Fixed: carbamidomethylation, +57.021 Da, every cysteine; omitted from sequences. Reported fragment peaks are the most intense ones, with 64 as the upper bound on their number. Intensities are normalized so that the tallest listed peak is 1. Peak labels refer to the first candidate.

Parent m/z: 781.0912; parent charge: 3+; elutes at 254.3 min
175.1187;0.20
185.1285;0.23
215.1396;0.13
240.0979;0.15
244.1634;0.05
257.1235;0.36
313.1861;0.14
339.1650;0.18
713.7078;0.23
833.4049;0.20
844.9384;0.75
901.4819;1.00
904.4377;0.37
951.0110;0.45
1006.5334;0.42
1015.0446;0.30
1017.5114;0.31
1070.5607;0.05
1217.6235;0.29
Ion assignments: 833.4049 y7, 904.4377 y8, 1017.5114 y9, 1217.6235 y11, 844.9384 y15++, 901.4819 y16++, 951.0110 y17++, 1015.0446 y18++, 185.1285 b2, 313.1861 b3, 1006.5334 y18-NH3++, 1070.5607 y19-NH3++, 215.1396 internal TL, 257.1235 internal QQ
Top candidate: ALQQVLEQTLSLLAAKEDNEK, 90%
PTMs: none
Intensity explained: 86%
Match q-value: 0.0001
From protein: Mechanosensitive channel protein, intermediate (Smaller, MscS-like) conductance, K+ efflux (kefA, Q88CW3)
Protein positions: 52-72

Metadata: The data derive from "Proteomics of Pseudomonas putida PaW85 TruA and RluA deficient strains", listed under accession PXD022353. organism=Pseudomonas putida KT2440. The sample: strain: PaW85 (KT2440 isogenic); material: whole cells; genotype: wild type; medium: M9 glucose + casamino acids; time: mid-log phase. Proteins were cut into peptides with trypsin. Data were collected on LTQ Orbitrap XL.